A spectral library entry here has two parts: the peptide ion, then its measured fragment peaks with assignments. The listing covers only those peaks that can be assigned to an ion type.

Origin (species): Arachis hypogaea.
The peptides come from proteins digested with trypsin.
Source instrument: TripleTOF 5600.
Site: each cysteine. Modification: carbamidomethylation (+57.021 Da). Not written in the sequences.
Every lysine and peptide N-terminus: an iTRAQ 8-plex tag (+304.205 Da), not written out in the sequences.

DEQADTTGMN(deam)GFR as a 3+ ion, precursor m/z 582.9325
175.117 50 <y1>,
305.210 48 <cleaved tag>,
379.205 34 <y3>,
420.238 100 <b1>,
494.237 28 <y4>,
521.288 17 <a2>,
549.287 21 <b2>,
625.274 16 <y5>,
677.347 22 <b3>,
682.294 37 <y6>,
1070.471 15 <y10>
Est. probability: 0.99

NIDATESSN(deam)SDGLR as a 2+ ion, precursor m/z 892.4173
345.222 95 <y3>,
419.257 100 <b1>,
504.340 16 <a2>,
547.283 66 <y5>,
647.366 59 <b3>,
662.318 22 <y6>,
836.379 24 <y8>,
1137.505 41 <y11>,
1237.609 45 <b9>,
1252.520 39 <y12>,
1439.648 24 <b11>,
1479.650 33 <b12-NH3>
Est. probability: 0.98

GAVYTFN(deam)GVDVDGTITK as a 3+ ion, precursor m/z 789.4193
272.125 28 <internal-N(deam)GV>,
362.233 46 <b1>,
405.275 31 <a2>,
433.267 85 <b2>,
451.325 47 <y1>,
532.338 100 <b3>,
552.362 81 <y2>,
665.438 23 <y3>,
695.408 37 <b4>,
766.492 17 <y4>,
778.437 21 <b5-H2O>,
796.453 51 <b5>,
925.508 27 <b6-H2O>,
938.554 28 <y6>,
943.523 24 <b6>,
1115.554 33 <b8>,
1214.642 24 <b9>,
1329.680 21 <b10>
Est. probability: 0.95